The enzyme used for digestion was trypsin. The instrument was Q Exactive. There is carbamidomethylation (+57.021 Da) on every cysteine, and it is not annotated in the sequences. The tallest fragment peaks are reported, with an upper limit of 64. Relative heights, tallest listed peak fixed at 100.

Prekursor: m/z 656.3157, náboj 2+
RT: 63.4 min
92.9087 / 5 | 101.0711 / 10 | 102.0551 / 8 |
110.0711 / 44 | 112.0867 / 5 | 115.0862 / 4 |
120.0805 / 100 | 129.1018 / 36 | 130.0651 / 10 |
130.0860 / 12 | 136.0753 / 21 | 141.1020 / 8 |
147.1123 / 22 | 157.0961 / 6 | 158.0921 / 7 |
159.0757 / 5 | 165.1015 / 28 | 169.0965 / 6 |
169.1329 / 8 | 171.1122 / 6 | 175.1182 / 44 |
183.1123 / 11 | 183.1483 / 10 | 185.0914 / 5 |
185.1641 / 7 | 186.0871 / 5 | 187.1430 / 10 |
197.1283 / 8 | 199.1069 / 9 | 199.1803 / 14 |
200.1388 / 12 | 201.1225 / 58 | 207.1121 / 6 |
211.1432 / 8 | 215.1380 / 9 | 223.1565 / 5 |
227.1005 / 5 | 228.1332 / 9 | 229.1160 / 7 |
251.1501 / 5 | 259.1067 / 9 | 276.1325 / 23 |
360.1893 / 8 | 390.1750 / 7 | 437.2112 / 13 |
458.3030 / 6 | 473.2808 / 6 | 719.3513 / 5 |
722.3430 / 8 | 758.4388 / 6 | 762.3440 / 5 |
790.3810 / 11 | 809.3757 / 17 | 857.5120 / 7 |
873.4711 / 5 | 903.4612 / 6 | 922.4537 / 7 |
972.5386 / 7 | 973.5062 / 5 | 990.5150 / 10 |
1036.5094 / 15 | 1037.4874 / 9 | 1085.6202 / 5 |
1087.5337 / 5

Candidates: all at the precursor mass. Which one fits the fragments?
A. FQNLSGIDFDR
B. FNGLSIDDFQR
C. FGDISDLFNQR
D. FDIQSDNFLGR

FQNLSGIDFDR (A). b and y ions that find a matching peak: 8 for A, 1 for B, 1 for C and 1 for D.

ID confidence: very high, 99%
Explained peaks:
101.0711  Imm-Q
112.0867  Imm-R-NH3
120.0805  Imm-F
158.0921  y1-NH3
175.1182  y1
259.1067  b2-NH3
276.1325  b2
390.1750  b3
437.2112  y3
722.3430  y6
809.3757  y7
922.4537  y8
1036.5094  y9